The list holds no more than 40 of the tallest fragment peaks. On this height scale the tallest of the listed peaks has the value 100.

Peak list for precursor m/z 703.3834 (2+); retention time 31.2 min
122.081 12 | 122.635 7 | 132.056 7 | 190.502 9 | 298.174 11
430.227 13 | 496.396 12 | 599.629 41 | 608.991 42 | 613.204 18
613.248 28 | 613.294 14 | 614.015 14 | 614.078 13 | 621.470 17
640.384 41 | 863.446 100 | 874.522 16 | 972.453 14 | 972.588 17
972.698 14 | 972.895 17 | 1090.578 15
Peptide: TTINIPFTEELK
Confidence: probable
Elemental formula: C64H104N14O21
Precursor error: +1.6 ppm
Share of listed intensity explained: 28%
Cleavages seen: 3 of 11
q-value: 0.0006
From protein: Dynein heavy chain (SS50377_11591, V6LUK7)
Residues: 2867-2878
Taxon: Spironucleus salmonicida
Observed mass: 1404.752 Da
Order not fixed by the main ion series: T1-I3, P6-K12
Matched peaks: y(7)+ 863.446, y(9)+ 1090.578, b(4)+ 430.227, b(3)-H2O+ 298.174

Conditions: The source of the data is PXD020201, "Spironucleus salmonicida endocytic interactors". The origin of the sample is Spironucleus salmonicida. Sample conditions: extract: native anti-HA co-immunoprecipitation eluate. Peptides were generated by digestion with trypsin. Source instrument: Orbitrap Fusion Lumos.